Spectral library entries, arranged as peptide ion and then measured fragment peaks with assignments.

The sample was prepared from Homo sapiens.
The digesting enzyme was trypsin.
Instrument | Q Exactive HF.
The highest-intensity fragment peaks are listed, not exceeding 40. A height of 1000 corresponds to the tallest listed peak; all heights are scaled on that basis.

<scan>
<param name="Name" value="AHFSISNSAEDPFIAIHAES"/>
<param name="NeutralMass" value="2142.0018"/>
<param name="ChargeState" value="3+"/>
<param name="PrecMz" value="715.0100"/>
<mzs>110.07 120.08 136.08 201.09 202.08 209.10 213.09 217.13 245.13 251.15 322.19 356.17 358.21 360.16 393.23 413.70 425.20 429.25 443.19 488.25 492.76 538.28 542.33 543.36 556.28 614.40 625.31 627.31 643.32 679.39 740.40 750.43 757.36 826.39 844.40 879.47 887.46 984.52 1044.48 1159.50</mzs>
<intensities>458 347 270 204 141 1000 168 446 424 173 346 370 146 161 209 437 234 339 736 164 147 411 144 170 302 233 142 411 187 203 363 163 253 309 290 150 219 445 141 260</intensities>
<assignment>"imm H" "imm F" "" "int. AE" "int. SN" "b2" "int. DP" "int. PF-CO" "int. PF" "int. IH" "int. AIH" "b3" "int. PFI" "int. DPF" "int. AIHA" "b8-H2O(2+)" "b4-H2O" "int. PFIA" "y4" "" "y9(2+)" "b5-H2O" "int. PFIAI" "" "" "" "b6-H2O" "y6" "b6" "int. PFIAIH" "y7" "" "b7" "b8-H2O" "b8" "" "y8" "y9" "b10" "b11"</assignment>
</scan>
Conf.: 99%

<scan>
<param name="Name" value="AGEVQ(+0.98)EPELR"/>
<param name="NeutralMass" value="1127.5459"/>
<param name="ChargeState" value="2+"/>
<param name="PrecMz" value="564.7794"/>
<mzs>110.07 120.08 129.07 129.10 130.05 136.08 147.11 157.10 175.12 183.11 185.16 187.07 197.16 201.12 213.09 227.10 229.12 230.11 233.16 237.12 243.63 257.65 258.11 259.09 286.14 288.20 292.14 311.17 329.18 389.19 444.28 497.27 514.30 625.33 643.34 721.39 754.37 772.38 871.45 884.45</mzs>
<intensities>109 252 406 185 62 184 92 69 276 169 75 225 67 214 76 96 180 68 104 76 166 70 724 64 74 462 135 68 74 127 101 145 944 108 517 130 186 1000 411 69</intensities>
<assignment>"" "" "b2" "" "" "" "" "" "y1" "" "" "int. GE" "" "int. EV-CO" "" "int. EP" "int. EV" "a3" "" "" "" "" "b3" "int. Q(+0.98)E" "int. GEV" "y2" "" "" "" "" "" "y4-NH3" "y4" "y5-H2O" "y5" "" "y6-H2O" "y6" "y7" ""</assignment>
</scan>
Conf.: 99%

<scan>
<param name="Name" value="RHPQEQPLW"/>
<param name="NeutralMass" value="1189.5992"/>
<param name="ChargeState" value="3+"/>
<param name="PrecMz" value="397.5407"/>
<mzs>118.07 120.08 132.08 139.10 146.06 159.09 175.12 183.15 185.17 188.07 204.63 205.10 226.12 246.15 260.14 266.17 277.14 294.17 310.67 324.66 333.18 355.16 372.19 374.70 379.69 380.18 388.69 437.22 466.20 466.24 483.22 519.28 581.27 620.33 648.32 665.35 680.28 694.35 748.38 776.38</mzs>
<intensities>41 42 43 102 204 167 39 99 135 1000 45 245 103 92 161 37 48 406 40 249 285 69 61 159 35 60 458 35 52 134 133 107 188 54 277 44 59 67 74 313</intensities>
<assignment>"" "" "" "" "" "imm W" "" "" "" "" "" "y1" "int. PQ" "" "b4(2+)" "a2" "b2-NH3" "b2" "" "b5(2+)" "" "int. PQE" "" "" "b6-H2O(2+)" "b6-NH3(2+)" "b6(2+)" "b7(2+)" "" "" "int. PQEQ" "b4" "" "a5" "b5" "" "" "" "a6" "b6"</assignment>
</scan>
Conf.: 99%

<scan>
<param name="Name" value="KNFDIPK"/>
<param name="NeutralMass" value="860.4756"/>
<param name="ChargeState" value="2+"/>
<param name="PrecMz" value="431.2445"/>
<mzs>110.07 120.08 129.10 130.09 136.08 147.11 198.12 208.11 209.09 226.12 226.15 229.10 234.12 243.15 244.17 245.09 262.12 269.16 275.21 284.10 301.13 357.25 360.12 377.15 390.21 422.73 442.21 459.23 487.23 488.21 490.23 505.24 573.30 590.33 601.30 606.31 618.32 619.34 716.36 733.39</mzs>
<intensities>57 48 738 137 37 267 35 33 45 101 239 99 53 57 1000 51 295 52 36 35 88 120 35 320 54 42 44 43 40 205 46 173 49 79 77 47 137 91 40 151</intensities>
<assignment>"" "imm F" "y1-H2O" "y1-NH3" "" "y1" "" "" "" "b2-NH3" "y2-H2O" "" "int. NF-CO" "b2" "y2" "" "int. NF" "" "" "" "" "y3" "" "int. NFD" "b3" "precursor-NH3(2+)" "" "" "b4-H2O" "b4-NH3" "int. NFDI" "b4" "" "a5" "b5-NH3" "" "b5" "y5" "y6-NH3" "y6"</assignment>
</scan>
Conf.: 99%

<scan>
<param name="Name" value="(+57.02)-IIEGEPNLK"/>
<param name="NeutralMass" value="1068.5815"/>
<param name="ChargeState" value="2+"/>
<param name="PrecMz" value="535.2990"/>
<mzs>110.07 115.09 120.08 129.10 130.09 136.08 143.02 143.12 143.21 147.11 175.12 183.19 184.11 204.13 211.18 212.10 233.16 239.18 256.20 258.14 260.20 275.17 284.20 322.19 325.19 357.21 374.24 453.28 454.27 471.29 511.25 582.33 622.28 640.29 657.36 697.32 768.39 786.40 810.40 899.48</mzs>
<intensities>29 16 38 57 25 30 22 1000 23 49 22 44 22 21 88 153 21 26 361 22 39 27 52 16 85 22 23 17 65 381 18 18 18 25 89 48 79 236 18 118</intensities>
<assignment>"" "" "" "y1-H2O" "y1-NH3" "" "" "a1" "" "y1" "" "" "int. PN-CO" "" "" "int. PN" "" "" "a2" "" "y2" "" "b2" "" "int. PNL" "y3-NH3" "y3" "y4-H2O" "y4-NH3" "y4" "" "y5-H2O" "" "" "y6" "" "y7-H2O" "y7" "b7" "y8"</assignment>
</scan>
Conf.: 90%